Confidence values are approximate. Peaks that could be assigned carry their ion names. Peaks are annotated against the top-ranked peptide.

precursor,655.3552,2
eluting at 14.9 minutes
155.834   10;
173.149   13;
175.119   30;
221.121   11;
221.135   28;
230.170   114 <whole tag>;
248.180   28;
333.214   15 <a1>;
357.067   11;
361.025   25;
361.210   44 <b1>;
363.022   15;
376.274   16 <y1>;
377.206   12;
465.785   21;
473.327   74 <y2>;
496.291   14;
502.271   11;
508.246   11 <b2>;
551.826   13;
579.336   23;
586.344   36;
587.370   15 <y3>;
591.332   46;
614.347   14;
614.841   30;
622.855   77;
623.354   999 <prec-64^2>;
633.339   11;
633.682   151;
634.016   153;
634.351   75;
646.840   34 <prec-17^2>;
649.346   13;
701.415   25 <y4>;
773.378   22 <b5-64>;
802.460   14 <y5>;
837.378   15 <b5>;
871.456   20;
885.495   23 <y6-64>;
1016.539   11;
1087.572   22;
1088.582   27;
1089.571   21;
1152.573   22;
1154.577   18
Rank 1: [TMT6plex]-MM[Oxidation]TNNPK[TMT6plex]
Reliability: 65%
Not ruled out: [TMT6plex]-M[Oxidation]MTNNPK[TMT6plex] (confidence 25%)
Protein match: Riboflavin biosynthesis protein RibBA (ribBA, A0A6M4X8P4)
Location: 351-357
Protein's organism: Oceanidesulfovibrio marinus

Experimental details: The sample was obtained from Oceanidesulfovibrio marinus. Recorded for this sample: run type: fraction series; strain: CS1; material: cells. Proteins were subjected to digestion with trypsin. Acquisition: HCD on Q Exactive Plus.